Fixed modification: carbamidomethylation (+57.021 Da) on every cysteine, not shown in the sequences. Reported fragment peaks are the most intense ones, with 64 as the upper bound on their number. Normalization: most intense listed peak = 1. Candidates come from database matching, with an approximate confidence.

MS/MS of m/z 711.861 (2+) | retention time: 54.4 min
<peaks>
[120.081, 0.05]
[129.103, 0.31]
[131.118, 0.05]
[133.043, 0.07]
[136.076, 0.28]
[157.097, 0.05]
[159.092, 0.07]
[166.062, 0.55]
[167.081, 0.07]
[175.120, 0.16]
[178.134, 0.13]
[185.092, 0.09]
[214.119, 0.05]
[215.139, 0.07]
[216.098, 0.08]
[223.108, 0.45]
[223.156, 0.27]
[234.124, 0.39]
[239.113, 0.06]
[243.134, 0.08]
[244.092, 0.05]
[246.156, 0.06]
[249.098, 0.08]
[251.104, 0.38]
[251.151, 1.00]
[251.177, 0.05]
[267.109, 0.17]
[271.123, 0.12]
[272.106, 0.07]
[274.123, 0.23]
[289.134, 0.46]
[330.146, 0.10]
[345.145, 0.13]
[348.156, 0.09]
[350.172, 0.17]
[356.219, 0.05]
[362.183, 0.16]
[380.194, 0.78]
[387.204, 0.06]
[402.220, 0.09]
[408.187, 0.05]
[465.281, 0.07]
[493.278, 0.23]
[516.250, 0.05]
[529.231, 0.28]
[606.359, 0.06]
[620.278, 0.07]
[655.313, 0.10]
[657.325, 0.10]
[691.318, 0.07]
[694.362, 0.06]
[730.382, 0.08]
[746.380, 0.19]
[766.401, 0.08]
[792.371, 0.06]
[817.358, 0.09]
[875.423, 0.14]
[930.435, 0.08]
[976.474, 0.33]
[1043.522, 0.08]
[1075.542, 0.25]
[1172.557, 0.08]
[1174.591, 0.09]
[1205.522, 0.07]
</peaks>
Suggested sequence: IHEIICKPSYY, probability 99%
Bonds covered: 8 of 10; Stretches of unproven order: P8-S9
Peak labels: 133.043 -> immonium C(cam), 136.076 -> immonium Y, 223.156 -> a2+, 251.151 -> b2+, 330.146 -> PSY-H2O internal, 345.145 -> y2+, 348.156 -> PSY internal, 356.219 -> EII internal, 362.183 -> b3-H2O+, 380.194 -> b3+, 387.204 -> IIC internal, 402.220 -> ICK internal, 465.281 -> a4+, 493.278 -> b4+, 516.250 -> EIIC internal, 529.231 -> y4+, 606.359 -> b5+, 655.313 -> y10++, 657.325 -> y5+, 766.401 -> b6+, 817.358 -> y6+, 930.435 -> y7+, 1043.522 -> y8+, 1172.557 -> y9+

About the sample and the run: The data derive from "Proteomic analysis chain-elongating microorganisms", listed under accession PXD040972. Sample conditions: organism: Clostridium kluyveri-dominated enrichment culture; material: cell pellet; medium: mineral medium. The peptides result from digestion with trypsin. MS/MS on Q Exactive, fragmentation by HCD.